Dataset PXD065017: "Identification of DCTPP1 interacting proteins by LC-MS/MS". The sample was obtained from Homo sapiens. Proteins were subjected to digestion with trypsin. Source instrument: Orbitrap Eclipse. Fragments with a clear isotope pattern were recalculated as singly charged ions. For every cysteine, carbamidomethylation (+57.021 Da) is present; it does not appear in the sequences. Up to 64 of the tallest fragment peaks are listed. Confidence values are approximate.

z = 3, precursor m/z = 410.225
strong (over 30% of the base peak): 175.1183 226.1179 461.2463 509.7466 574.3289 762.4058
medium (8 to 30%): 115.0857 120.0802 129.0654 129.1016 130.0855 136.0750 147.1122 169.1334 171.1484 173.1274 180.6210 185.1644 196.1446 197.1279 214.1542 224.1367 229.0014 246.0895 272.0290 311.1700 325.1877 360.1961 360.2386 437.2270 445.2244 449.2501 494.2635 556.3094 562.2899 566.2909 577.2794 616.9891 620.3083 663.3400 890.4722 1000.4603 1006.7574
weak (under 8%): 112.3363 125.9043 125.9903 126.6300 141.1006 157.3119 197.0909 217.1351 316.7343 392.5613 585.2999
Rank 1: QIPQVTSDGKR
Certainty: 0.99
PTMs: none; Chemical formula: C51H89N17O18; Calculated monoisotopic mass: 1227.6571 Da; Explained intensity: 27%; Backbone bonds with an ion: 7 of 10; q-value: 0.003; Organism: Homo sapiens; Measured neutral mass: 1227.653 Da; Specificity: one end was not made by the enzyme; Order not shown by the fragments: Q1-I2, S7-D8, G9-K10
Annotation:
762.4058 → y7
175.1183 → y1
663.3400 → y6
214.1542 → a2
437.2270 → y8-17^2
360.2386 → y3
562.2899 → y5
180.6210 → y3^2
494.2635 → y9^2
325.1877 → internal PQV
449.2501 → b4-18
890.4722 → y8
224.1367 → b2-18